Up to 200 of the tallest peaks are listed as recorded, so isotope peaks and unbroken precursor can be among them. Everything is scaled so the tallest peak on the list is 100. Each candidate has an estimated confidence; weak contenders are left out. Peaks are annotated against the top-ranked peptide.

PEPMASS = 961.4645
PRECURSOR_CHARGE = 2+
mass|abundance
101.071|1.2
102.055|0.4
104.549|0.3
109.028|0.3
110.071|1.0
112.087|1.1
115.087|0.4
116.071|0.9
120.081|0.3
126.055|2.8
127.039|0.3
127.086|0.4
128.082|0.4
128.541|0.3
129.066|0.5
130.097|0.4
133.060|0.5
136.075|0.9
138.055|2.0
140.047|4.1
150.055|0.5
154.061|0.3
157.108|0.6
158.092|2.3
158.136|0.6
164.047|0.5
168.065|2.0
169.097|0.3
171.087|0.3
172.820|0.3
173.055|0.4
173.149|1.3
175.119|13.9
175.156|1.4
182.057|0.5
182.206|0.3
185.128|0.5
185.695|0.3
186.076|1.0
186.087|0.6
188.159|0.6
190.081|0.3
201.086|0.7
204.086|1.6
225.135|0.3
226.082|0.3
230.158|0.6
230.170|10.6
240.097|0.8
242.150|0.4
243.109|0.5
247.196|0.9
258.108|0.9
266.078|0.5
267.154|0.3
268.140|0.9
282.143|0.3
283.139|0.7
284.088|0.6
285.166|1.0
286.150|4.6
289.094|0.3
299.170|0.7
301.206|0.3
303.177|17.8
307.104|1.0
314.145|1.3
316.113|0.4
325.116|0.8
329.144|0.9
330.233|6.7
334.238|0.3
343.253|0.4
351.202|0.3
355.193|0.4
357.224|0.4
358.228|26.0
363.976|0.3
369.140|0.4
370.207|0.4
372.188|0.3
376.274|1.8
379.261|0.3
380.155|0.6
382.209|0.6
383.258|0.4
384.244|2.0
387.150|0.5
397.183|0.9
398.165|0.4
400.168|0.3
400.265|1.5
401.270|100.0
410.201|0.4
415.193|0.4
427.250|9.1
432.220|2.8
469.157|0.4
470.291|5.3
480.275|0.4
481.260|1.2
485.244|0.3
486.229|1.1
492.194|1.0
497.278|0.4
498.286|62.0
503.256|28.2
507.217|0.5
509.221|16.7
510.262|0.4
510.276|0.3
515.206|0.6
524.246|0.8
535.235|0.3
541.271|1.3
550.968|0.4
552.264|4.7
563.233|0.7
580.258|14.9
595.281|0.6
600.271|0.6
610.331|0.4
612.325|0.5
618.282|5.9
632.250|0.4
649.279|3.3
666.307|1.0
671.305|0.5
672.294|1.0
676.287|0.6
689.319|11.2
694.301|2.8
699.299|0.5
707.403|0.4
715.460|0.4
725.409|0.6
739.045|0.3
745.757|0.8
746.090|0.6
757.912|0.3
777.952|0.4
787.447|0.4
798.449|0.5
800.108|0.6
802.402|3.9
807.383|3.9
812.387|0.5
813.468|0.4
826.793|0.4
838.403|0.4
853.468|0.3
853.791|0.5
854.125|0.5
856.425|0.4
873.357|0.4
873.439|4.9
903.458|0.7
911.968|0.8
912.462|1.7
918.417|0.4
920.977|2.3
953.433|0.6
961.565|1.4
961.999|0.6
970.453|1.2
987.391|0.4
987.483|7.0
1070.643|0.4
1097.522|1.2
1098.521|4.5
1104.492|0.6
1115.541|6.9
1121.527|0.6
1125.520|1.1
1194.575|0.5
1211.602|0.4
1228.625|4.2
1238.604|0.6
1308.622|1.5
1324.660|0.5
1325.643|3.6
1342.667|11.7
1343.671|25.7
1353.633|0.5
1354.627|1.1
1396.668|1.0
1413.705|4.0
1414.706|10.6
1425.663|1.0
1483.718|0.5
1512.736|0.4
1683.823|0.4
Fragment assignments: 175.119 y1 +R; 303.177 y2 +Q; 432.220 y3 +E; 503.256 y4 +A; 618.282 y5 +D; 689.319 y6 +A; 802.402 y7 +I; 873.439 y8 +A; 987.483 y9 +N; 1115.541 y10 +Q; 1228.625 y11 +L; 1342.667 y12 +N; 1413.705 y13 +A; 358.228 b1 +(+229.16)-Q; 509.221 b2 +C(+47.98); 580.258 b3 +A; 694.301 b4 +N; 807.383 b5 +L; 157.108 y1-H2O; 158.092 y1-NH3; 285.166 y2-H2O; 286.150 y2-NH3; 415.193 y3-NH3; 485.244 y4-H2O; 486.229 y4-NH3; 600.271 y5-H2O; 671.305 y6-H2O; 672.294 y6-NH3; 970.453 y9-NH3; 1097.522 y10-H2O; 1098.521 y10-NH3; 1211.602 y11-NH3; 1324.660 y12-H2O; 1325.643 y12-NH3; 1396.668 y13-NH3; 492.194 b2-NH3; 563.233 b3-NH3; 676.287 b4-H2O; 918.417 b6-NH3; 330.233 a1; 552.264 a3; 666.307 a4; 185.128 int. AI; 186.087 int. AN; 201.086 int. AE; 240.097 int. EQ-H2O; 242.150 int. LQ; 243.109 int. QN; 258.108 int. EQ; 299.170 int. ANL; 314.145 int. QNA; 316.113 int. DAE; 329.144 int. AEQ; 370.207 int. NAIA; 387.150 int. ADAE; 101.071 immonium Q; 102.055 immonium E; 112.087 immonium R-NH3; 230.170 whole tag
Assignment: (+229.16)-QC(+47.98)ANLQNAIADAEQR - high
Modifications: a TMT 6/10/11-plex tag on the N-terminus and trioxidation on C2; Chemical formula: C73[13C]4H129N24[15N]O30S; Monoisotopic mass: 1920.9162 Da; Mass error: -0.9 ppm; Bonds covered: 14 of 14; From protein: Keratin, type II cytoskeletal 5 (KRT5, P13647); Residues: 406-420; Protein's organism: Homo sapiens; Neutral mass: 1920.914 Da

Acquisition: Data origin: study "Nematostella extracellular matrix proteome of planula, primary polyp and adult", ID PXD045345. Origin (species): Nematostella vectensis. Mesoglea decellularized with N-lauryl-sarcosinate and water washes; proteins solubilized in 1 M DTT at 90 °C, TCA precipitated, SP3 trypsin digestion, TMT10plex labelling pooled as TMT9plex, offline high pH RP fractionation, LC-MS/MS on Q Exactive. Digestion enzyme: trypsin. The instrument in this experiment was Q Exactive.